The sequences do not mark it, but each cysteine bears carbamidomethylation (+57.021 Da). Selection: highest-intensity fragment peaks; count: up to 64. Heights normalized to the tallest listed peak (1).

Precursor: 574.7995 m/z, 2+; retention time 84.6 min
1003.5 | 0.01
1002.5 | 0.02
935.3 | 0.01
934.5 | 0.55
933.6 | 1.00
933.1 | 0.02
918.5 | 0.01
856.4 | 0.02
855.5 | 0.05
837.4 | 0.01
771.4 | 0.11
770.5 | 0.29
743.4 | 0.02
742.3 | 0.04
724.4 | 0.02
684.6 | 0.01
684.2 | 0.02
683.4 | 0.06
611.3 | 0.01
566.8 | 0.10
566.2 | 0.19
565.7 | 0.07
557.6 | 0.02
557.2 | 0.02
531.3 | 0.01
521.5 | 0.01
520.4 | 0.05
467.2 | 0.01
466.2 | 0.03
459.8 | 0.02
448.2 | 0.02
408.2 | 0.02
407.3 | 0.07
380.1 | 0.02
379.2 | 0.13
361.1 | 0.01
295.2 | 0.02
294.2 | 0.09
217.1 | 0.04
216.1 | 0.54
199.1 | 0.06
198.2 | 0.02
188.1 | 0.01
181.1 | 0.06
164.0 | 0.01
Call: SQYSYIIFK (confidence 99%)
Modified residues: none | Theoretical neutral mass: 1147.5914 Da | Mass error: -6.0 ppm | Explained intensity: 83% | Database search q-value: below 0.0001 | From protein: ADF-H domain-containing protein (AB1Y20_012498, A0AB34ILJ6) | Location: 35-43 | Taxon: Prymnesium parvum | Measured neutral mass: 1147.584 Da
Matched peaks: b2-18 = 198.2; b2-17 = 199.1; b2 = 216.1; y2 = 294.2; b3 = 379.2; b3 M+1 = 380.1; y3 = 407.3; y3 M+1 = 408.2; b4 = 466.2; b4 M+1 = 467.2; y4 = 520.4; y4 M+1 = 521.5; precursor-18^2+ = 565.7; y5 = 683.4; b6 = 742.3; b6 M+1 = 743.4; y6 = 770.5; y6 M+1 = 771.4; b7 = 855.5; b7 M+1 = 856.4; y7 = 933.6; y7 M+1 = 934.5; b8 = 1002.5; b8 M+1 = 1003.5

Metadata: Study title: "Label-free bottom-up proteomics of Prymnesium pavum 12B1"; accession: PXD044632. Organism(s): Prymnesium parvum. Sample details: strain: 12B1; material: lyophilized cell pellet; extract: tryptic peptides (urea/SDS lysate). Cleavage enzyme: trypsin. The mass spectrometer used was Orbitrap Fusion, with CID as the fragmentation method. Low-resolution MS/MS; allow 0.5 m/z on fragment masses.